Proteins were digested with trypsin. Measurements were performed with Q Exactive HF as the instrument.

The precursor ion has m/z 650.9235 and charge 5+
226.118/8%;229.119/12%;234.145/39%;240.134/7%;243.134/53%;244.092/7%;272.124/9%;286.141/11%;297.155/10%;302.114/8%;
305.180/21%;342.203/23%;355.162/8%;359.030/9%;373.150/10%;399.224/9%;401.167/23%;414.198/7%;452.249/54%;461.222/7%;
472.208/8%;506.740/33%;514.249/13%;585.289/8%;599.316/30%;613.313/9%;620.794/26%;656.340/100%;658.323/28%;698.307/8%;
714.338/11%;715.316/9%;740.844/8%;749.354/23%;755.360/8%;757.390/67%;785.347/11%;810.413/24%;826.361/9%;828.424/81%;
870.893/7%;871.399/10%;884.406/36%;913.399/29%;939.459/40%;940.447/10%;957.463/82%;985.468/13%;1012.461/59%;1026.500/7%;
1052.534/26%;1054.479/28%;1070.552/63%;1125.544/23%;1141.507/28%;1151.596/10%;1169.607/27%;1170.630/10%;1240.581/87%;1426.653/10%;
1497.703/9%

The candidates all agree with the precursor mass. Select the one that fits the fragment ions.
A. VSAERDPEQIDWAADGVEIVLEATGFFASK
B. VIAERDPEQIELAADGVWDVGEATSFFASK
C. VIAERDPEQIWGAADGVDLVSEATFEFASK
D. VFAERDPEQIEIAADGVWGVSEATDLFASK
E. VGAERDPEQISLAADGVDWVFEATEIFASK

Option A: VSAERDPEQIDWAADGVEIVLEATGFFASK. The b and y ion matches total 22 for A, 5 for B, 5 for C, 3 for D and 3 for E.

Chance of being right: 99%
Labelled peaks:
| m/z | ion |
|---|---|
| 234.145 | y2 |
| 305.180 | y3 |
| 452.249 | y4 |
| 599.316 | y5 |
| 656.340 | y6 |
| 757.390 | y7 |
| 828.424 | y8 |
| 957.463 | y9 |
| 1070.552 | y10 |
| 1169.607 | y11 |
| 658.323 | b6 |
| 755.360 | b7 |
| 884.406 | b8 |
| 1012.461 | b9 |
| 506.740 | b9++ |
| 1125.544 | b10 |
| 1240.581 | b11 |
| 620.794 | b11++ |
| 1426.653 | b12 |
| 1497.703 | b13 |
| 749.354 | b13++ |
| 870.893 | b16++ |
| 810.413 | y8-H2O |
| 939.459 | y9-H2O |
| 940.447 | y9-NH3 |
| 1052.534 | y10-H2O |
| 1151.596 | y11-H2O |
| 240.134 | b3-H2O |
| 740.844 | b13-NH3++ |
| 229.119 | int. ID |
| 243.134 | int. EI |
| 244.092 | int. ADG |
| 272.124 | int. DGV |
| 286.141 | int. GVE |
| 302.114 | int. DW |
| 342.203 | int. VEI |
| 355.162 | int. PEQ |
| 373.150 | int. DWA |
| 399.224 | int. GVEI |
| 401.167 | int. DGVE |
| 871.399 | b16++ 13C |